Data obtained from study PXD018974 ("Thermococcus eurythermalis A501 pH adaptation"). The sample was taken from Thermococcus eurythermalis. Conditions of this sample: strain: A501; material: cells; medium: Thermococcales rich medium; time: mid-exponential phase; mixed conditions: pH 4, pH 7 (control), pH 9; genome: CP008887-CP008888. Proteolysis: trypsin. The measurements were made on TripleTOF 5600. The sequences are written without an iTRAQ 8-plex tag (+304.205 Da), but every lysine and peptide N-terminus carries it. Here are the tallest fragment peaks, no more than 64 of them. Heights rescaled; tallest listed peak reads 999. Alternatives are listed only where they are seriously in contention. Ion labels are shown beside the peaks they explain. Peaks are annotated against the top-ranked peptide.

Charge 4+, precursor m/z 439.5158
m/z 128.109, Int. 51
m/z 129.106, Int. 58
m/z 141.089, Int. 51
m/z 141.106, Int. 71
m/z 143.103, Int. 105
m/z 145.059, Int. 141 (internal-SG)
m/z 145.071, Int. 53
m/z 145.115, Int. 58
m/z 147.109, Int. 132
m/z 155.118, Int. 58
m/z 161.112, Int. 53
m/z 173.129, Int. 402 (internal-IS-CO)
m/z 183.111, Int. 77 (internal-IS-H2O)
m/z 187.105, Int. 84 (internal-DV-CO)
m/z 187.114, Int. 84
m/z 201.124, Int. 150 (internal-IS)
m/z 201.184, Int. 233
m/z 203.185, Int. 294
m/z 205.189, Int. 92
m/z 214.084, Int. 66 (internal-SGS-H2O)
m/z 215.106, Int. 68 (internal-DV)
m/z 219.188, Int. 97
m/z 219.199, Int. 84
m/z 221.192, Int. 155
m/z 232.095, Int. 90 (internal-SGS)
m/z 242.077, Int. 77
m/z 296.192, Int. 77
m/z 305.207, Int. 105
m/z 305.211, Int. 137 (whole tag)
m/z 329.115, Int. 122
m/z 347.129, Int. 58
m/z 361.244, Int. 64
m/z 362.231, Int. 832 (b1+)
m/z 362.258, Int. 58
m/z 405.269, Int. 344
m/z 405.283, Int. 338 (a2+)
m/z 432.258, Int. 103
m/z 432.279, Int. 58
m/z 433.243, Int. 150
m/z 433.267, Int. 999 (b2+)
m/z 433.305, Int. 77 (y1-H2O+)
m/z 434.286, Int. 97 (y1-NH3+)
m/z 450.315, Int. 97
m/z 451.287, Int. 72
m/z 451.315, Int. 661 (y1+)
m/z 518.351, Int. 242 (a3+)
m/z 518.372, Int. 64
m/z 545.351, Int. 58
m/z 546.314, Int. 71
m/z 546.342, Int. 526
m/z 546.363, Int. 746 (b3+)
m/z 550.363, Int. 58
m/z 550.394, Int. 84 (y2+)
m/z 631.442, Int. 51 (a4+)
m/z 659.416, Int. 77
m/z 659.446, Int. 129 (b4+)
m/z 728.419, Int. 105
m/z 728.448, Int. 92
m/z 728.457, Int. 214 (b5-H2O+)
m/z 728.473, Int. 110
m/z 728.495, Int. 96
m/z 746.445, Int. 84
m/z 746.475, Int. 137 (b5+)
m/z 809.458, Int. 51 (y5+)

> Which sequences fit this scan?
  GALISISGSDVK (0.99)